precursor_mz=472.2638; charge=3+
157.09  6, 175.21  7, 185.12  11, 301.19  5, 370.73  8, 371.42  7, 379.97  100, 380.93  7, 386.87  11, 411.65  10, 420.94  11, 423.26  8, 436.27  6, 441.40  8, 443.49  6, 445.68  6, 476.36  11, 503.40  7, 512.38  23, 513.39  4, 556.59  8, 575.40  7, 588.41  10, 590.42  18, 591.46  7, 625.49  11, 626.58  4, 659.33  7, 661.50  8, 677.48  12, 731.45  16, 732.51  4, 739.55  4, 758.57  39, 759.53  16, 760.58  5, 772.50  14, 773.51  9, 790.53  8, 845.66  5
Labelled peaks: y4 = 476.36; y5 = 575.40; y7 = 790.53; b3 = 441.40; b4 = 512.38; b5 = 625.49; b6 = 739.55; b7^2 = 420.94; y7-18 = 772.50; y7-18^2 = 386.87; y8-18^2 = 443.49; b3-18 = 423.26; b4+i = 513.39; b5+i = 626.58; y7-18+i = 773.51
Proposed peptides:
1) [Carbamidomethyl]-RVQALNTVNQSK, 70%
2) something unlisted, 30%
Precursor neutral mass: 1413.770 Da

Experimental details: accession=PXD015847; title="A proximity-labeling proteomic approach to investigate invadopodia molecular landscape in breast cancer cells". Taxonomy: Homo sapiens. Experimental condition: strain: MDA-MB-231; material: cells; extract: avidin pulldown of biotinylated proteins. Protease used: trypsin. These spectra were measured on LTQ Orbitrap Velos. MS2 resolution: low (0.5 m/z tolerance).